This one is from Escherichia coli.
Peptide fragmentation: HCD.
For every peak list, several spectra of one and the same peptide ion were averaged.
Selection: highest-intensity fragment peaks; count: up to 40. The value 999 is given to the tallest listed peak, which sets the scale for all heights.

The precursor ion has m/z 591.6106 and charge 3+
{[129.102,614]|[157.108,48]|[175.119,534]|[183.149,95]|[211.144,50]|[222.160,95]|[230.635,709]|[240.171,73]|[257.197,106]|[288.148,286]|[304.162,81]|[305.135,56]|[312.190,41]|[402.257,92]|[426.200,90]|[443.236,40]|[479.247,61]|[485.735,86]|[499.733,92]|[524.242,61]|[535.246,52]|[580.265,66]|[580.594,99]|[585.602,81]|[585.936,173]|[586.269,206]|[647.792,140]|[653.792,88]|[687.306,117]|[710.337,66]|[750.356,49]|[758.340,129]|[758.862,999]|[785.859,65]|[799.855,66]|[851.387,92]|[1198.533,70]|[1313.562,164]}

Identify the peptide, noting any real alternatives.
ANHRGGSGNFAEDRER - 0.99

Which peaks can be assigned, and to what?
y1-H2O (157.108) | y1 (175.119) | y3²⁺ (230.635) | y4²⁺ (288.148) | y2 (304.162) | b3-H2O (305.135) | b9²⁺ (426.200) | y3-NH3 (443.236) | b4 (479.247) | b10²⁺ (499.733) | b11²⁺ (535.246) | prec-H2O³⁺ (585.602) | prec-NH3³⁺ (585.936) | prec-NH3³⁺ 13C (586.269) | y12²⁺ (647.792) | y5-NH3 (687.306) | y6-NH3 (758.340) | y14-NH3²⁺ (785.859) | b15²⁺ (799.855) | b9 (851.387) | b12 (1198.533) | b13 (1313.562)

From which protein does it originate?
Uncharacterized protein YmdF (ymdF, P56614), residues 2 to 17.

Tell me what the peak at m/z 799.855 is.
mz=799.855; ion=b15²⁺; description=the first 15 residues (ANHRGGSGNFAEDRE), charge 2+